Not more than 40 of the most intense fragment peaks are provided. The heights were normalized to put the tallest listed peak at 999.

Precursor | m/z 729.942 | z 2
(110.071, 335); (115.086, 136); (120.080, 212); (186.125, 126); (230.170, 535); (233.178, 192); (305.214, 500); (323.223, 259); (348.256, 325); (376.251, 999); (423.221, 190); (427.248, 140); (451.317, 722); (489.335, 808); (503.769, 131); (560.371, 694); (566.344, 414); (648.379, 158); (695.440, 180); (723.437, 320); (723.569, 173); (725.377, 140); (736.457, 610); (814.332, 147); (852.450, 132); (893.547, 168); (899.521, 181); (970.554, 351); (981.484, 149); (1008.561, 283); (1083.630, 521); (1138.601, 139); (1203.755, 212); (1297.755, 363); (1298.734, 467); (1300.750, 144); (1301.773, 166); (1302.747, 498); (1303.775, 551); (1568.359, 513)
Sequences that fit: {"[+304.2071]-AIAYGLDK[+304.2071]": "65%", "[+304.2071]-ALAYGLDK[+304.2071]": "30%"}
I/L variants: identical fragment masses.
Neutral mass: 1457.869 Da
Fragment annotation for the first candidate: whole tag = 305.214, a1 = 348.256, b1 = 376.251, y1 = 451.317, b2 = 489.335, b3 = 560.371, y2 = 566.344, a4 = 695.440, b4 = 723.437, y4 = 736.457, b6 = 893.547, y5 = 899.521, y6 = 970.554, b7 = 1008.561, y7 = 1083.630

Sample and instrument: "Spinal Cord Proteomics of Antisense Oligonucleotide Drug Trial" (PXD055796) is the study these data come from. Species: Homo sapiens. Recorded for this sample: run type: fraction series; material: spinal cord tissue; extract: high-pH reversed-phase peptide fraction; fraction: 06. The proteins underwent trypsin digestion. The mass spectrometer used was Orbitrap Astral, with HCD as the fragmentation method.